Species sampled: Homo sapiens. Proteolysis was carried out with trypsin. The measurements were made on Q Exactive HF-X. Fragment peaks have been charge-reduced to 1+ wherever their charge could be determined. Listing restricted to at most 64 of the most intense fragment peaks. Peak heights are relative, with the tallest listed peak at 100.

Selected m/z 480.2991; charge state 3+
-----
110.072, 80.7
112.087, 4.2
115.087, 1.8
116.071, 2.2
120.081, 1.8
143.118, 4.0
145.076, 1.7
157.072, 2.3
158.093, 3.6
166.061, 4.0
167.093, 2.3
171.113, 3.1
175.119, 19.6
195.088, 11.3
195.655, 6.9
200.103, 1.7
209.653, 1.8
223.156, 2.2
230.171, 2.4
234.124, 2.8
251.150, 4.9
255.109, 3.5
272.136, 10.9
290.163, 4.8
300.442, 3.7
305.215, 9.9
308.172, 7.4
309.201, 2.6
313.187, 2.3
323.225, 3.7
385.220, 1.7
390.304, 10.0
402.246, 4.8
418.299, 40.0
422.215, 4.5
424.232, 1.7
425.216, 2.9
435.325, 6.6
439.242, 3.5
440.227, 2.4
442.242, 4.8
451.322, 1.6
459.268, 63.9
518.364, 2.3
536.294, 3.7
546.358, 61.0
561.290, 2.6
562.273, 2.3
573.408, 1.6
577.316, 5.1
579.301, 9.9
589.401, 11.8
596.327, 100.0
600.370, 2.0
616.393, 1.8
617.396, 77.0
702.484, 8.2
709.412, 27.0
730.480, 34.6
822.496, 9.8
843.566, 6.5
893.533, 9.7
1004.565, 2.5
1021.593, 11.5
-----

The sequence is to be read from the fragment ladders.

A neutral mass of 1437.875 Da follows from the precursor at m/z 480.2991 with charge 3+.

The y ladder begins at 19.018 (water plus a proton) and is read from the C-terminus:
y1 175.119: +156.101 = R
y3 402.246: +227.127 = maybe A + R, or L/I + N, or Q + V; order not shown
y4 459.268: +57.022 = G
y5 596.327: +137.059 = H
y6 709.412: +113.085 = L/I
y7 822.496: +113.084 = L/I
y8 893.533: +71.037 = A
y9 1021.593: +128.060 = Q
From the final y ion to the full peptide (MH+): 417.29 = L/I with the terminal +304.21

b ladder (N-terminus first), start = proton (1.007):
b1 418.299: +417.292 = L/I with the terminal +304.21
b2 546.358: +128.059 = Q
b3 617.396: +71.038 = A
b4 730.480: +113.084 = L/I
b5 843.566: +113.086 = L/I

These singly charged ions give only part of the sequence: [TMTpro]-LQALLHG(227.127 Da)R. Each L may be isoleucine.

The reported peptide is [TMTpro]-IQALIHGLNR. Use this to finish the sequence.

LN accounts for the 227.127 gap (calc. 227.127).
Whole peptide: calculated 1437.874 Da, measured 1437.875.

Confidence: near certain, 99%
Peaks accounted for: y1 +R at 175.119; y3 +LN at 402.246; y4 +G at 459.268; y5 +H at 596.327; y6 +I at 709.412; y7 +L at 822.496; y8 +A at 893.533; y9 +Q at 1021.593; b1 +[TMTpro]-I at 418.299; b2 +Q at 546.358; b3 +A at 617.396; b4 +L at 730.480; b5 +I at 843.566; y1-NH3 at 158.093; y2-NH3 at 272.136; y3-NH3 at 385.220; y4-NH3 at 442.242; y5-NH3 at 579.301; y9-NH3 at 1004.565; b3-NH3 at 600.370; a1 at 390.304; a2 at 518.364; a3 at 589.401; a4 at 702.484; internal GL-CO at 143.118; internal HG-CO at 167.093; internal GL at 171.113; internal HG at 195.088; internal QA at 200.103; internal IH-CO at 223.156; internal IH at 251.150; internal IHG at 308.172; internal QAL at 313.187; internal HGLN at 422.215; immonium H at 110.072; immonium R-NH3 at 112.087; whole tag at 305.215